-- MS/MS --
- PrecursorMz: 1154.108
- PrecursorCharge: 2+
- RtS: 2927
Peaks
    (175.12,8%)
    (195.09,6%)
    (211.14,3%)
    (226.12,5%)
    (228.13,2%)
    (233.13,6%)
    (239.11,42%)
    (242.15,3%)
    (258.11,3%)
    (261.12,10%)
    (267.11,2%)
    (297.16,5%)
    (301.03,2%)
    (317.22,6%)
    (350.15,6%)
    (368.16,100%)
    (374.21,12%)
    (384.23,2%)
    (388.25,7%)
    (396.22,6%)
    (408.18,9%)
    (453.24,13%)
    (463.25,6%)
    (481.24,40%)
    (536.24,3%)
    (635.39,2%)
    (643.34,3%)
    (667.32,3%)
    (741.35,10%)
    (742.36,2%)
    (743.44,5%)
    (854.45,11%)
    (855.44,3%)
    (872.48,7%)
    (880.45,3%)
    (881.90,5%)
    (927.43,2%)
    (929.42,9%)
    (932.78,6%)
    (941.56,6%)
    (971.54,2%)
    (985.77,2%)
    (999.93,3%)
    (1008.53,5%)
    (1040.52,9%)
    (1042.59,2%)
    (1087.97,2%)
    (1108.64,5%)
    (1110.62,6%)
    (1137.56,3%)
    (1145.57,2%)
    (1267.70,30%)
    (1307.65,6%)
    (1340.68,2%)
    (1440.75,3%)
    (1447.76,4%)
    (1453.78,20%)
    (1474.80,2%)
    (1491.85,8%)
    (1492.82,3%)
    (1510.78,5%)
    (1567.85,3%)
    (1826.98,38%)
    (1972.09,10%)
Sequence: THEIPYIWPQAVEQQVAGLK, 0.99
Modified residues: none; Formula: C107H163N27O30; Monoisotopic mass: 2306.2059 Da; Intensity explained: 73%; Cleavages seen: 13 of 19; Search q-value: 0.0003; Observed mass: 2306.201 Da; Order not fixed by the main ion series: T1-H2, P5-Y6, Q14-V16, G18-K20
Fragment matches:
317.22 → y3
388.25 → y4
743.44 → y7
872.48 → y8
971.54 → y9
1042.59 → y10
1267.70 → y12
1453.78 → y13
1826.98 → y16
239.11 → b2
368.16 → b3
481.24 → b4
741.35 → b6
854.45 → b7
1040.52 → b8
1137.56 → b9
350.15 → b3-H2O
453.24 → a4
211.14 → IP internal
226.12 → PQ internal
228.13 → QV internal
233.13 → PY-CO internal
242.15 → AGL internal
258.11 → EQ internal
261.12 → PY internal
267.11 → HE internal
297.16 → PQA internal
374.21 → IPY internal
396.22 → PQAV internal

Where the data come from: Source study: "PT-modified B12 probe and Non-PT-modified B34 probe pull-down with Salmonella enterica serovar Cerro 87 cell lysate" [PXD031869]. Sample source (organism): Salmonella enterica subsp. enterica serovar Cerro. Conditions of this sample: strain: Cerro 87; material: cell lysate pull-down; medium: LB; treatment: PT-modified DNA probe B12 pull-down. The enzyme used for digestion was trypsin. Data were collected on Q Exactive.